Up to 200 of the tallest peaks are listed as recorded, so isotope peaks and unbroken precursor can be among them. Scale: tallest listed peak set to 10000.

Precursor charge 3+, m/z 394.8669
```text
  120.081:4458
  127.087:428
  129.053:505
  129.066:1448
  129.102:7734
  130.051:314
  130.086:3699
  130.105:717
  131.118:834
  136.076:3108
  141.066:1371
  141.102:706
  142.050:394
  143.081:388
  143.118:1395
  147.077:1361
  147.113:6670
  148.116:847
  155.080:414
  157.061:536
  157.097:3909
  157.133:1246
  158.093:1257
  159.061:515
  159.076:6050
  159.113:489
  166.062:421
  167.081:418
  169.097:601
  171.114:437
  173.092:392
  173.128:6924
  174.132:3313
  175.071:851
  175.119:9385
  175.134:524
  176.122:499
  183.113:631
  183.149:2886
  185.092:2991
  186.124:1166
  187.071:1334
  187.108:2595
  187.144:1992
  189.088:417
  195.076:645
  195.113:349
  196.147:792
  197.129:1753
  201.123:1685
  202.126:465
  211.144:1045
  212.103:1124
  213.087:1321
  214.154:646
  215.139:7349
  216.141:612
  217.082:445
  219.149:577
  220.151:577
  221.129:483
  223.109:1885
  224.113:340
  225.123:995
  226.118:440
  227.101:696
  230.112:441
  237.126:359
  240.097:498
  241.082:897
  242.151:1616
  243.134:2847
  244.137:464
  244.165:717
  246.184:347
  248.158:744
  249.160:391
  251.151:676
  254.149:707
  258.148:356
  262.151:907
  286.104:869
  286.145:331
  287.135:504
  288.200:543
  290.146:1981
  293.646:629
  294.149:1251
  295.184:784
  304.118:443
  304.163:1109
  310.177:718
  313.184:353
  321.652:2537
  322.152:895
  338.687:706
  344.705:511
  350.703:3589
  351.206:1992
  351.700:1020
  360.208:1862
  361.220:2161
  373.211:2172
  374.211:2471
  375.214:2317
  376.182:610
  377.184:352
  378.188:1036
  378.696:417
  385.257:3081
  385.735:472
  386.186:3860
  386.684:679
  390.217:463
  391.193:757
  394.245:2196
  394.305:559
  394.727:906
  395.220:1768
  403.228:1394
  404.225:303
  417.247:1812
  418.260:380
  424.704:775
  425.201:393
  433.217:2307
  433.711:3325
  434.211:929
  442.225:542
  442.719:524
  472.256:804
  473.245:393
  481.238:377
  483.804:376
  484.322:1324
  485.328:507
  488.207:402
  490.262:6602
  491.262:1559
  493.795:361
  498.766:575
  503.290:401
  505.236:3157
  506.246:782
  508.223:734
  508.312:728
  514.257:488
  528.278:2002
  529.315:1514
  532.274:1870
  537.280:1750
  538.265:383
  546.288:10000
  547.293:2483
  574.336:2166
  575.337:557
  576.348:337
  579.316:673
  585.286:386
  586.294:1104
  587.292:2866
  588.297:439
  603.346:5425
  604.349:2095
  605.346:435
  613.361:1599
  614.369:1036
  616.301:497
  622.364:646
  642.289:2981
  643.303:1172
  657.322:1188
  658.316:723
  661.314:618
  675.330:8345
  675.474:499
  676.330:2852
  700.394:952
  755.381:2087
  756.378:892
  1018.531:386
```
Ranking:
1) DAIQLHNTDR	firm
Chemical formula: C48H79N17O18; Calculated mass: 1181.5789 Da; Error: -0.0 ppm; Order taken from the database: D1-A2
Interpreted peaks:
- y1-17, 158.093
- a2, 159.076
- y1, 175.119
- y1 isotope, 176.122
- b2, 187.071
- y2, 290.146
- y5^2, 321.652
- y5^2 isotope, 322.152
- y3, 391.193
- y7-18^2, 433.217
- y7-17^2, 433.711
- y7-17^2 isotope, 434.211
- y7^2, 442.225
- y4-17, 488.207
- y8^2, 498.766
- y4, 505.236
- y5, 642.289
- y6, 755.381
- y6 isotope, 756.378

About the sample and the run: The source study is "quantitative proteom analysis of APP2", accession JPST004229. The sample was sourced from Arabidopsis thaliana. Enzymatic digestion was performed using trypsin. Note that the data were acquired on Orbitrap Exploris 480 with HCD fragmentation.